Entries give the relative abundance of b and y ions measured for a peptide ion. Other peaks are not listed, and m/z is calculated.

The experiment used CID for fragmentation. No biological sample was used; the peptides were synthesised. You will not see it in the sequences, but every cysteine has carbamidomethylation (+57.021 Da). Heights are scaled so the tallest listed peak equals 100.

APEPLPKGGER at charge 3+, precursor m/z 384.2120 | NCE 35
169.097	19	b2
298.140	14	b3
322.180	29	y6^2+
378.722	14	y7^2+
418.204	10	y4
427.248	100	y8^2+
491.769	62	y9^2+
508.277	5	b5
540.296	71	y10^2+

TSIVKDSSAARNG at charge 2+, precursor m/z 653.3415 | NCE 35
189.087	2	b2
302.171	14	b3
346.183	6	y3
401.239	16	b4
417.220	7	y4
445.235	4	b9^2+
453.225	13	y9^2+
488.258	10	y5
502.760	30	y10^2+
529.334	2	b5
558.804	8	b11^2+
559.302	25	y11^2+
575.290	17	y6
602.818	16	y12^2+
615.826	17	b12^2+
644.361	57	b6
662.322	42	y7
731.393	5	b7
777.349	100	y8
818.425	2	b8
889.463	4	b9
905.444	63	y9
960.500	3	b10
1004.512	26	y10
1117.596	4	y11

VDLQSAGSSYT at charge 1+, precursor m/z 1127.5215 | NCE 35
456.245	2	b4
543.277	3	b5
585.251	9	y6
614.314	18	b6
671.336	13	b7
672.284	26	y7
758.368	18	b8
800.342	7	y8
845.400	30	b9
913.426	10	y9
1008.463	100	b10

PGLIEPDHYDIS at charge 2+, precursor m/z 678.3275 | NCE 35
219.134	1	y2
268.166	8	b3
381.250	6	b4
430.219	2	b8^2+
497.224	2	y4
510.292	15	b5
511.751	6	b9^2+
569.264	100	b10^2+
607.345	1	b6
625.806	33	b11^2+
629.801	2	y11^2+
634.283	5	y5
722.372	3	b7
846.363	29	y7
859.431	7	b8
975.405	12	y8
1022.494	4	b9
1088.490	6	y9
1137.521	13	b10
1201.573	2	y10
1258.595	1	y11

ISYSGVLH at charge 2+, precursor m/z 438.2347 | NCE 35
156.077	3	y1
201.123	41	b2
269.161	2	y2
338.177	12	y6^2+
364.187	3	b3
368.229	2	y3
381.693	2	y7^2+
425.251	20	y4
451.219	6	b4
512.283	28	y5
607.309	1	b6
675.346	100	y6
762.378	27	y7

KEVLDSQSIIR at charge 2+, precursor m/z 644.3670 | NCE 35
258.145	8	b2
288.203	5	y2
293.166	1	b5^2+
357.213	11	b3
401.287	4	y3
470.297	13	b4
488.319	12	y4
500.769	100	b9^2+
557.311	3	b10^2+
580.320	2	y10^2+
585.324	30	b5
616.378	16	y5
672.356	3	b6
703.410	72	y6
800.415	5	b7
818.437	68	y7
887.447	2	b8
931.521	63	y8
1000.531	5	b9
1030.589	61	y9
1113.615	9	b10
1159.632	56	y10

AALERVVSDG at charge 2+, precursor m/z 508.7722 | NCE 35
191.066	7	y2
256.166	3	b3
278.098	33	y3
370.227	6	b7^2+
377.167	7	y4
385.208	4	b4
413.743	4	b8^2+
437.735	24	y8^2+
471.256	24	b9^2+
473.254	5	y9^2+
476.235	6	y5
541.309	5	b5
632.336	6	y6
640.378	17	b6
739.446	100	b7
761.379	11	y7
826.478	19	b8
874.463	10	y8

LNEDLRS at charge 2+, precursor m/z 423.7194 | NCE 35
228.134	43	b2
262.151	19	y2
357.177	19	b3
367.177	8	y6^2+
371.198	31	b6^2+
375.235	36	y3
472.204	13	b4
490.262	32	y4
585.288	4	b5
619.305	100	y5
733.348	22	y6
741.389	2	b6

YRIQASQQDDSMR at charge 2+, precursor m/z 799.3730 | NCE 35
320.172	7	b2
376.156	3	y6^2+
393.191	67	y3
433.256	3	b3
440.185	5	y7^2+
483.701	1	y8^2+
508.218	57	y4
561.314	6	b4
583.249	2	y10^2+
623.245	5	y5
632.352	7	b5
717.841	5	y12^2+
719.383	7	b6
751.304	12	y6
847.442	7	b7
879.362	6	y7
966.395	17	y8
975.501	8	b8
1037.432	20	y9
1090.528	97	b9
1165.490	9	y10
1205.555	100	b10
1278.574	15	y11
1292.587	5	b11
1423.627	8	b12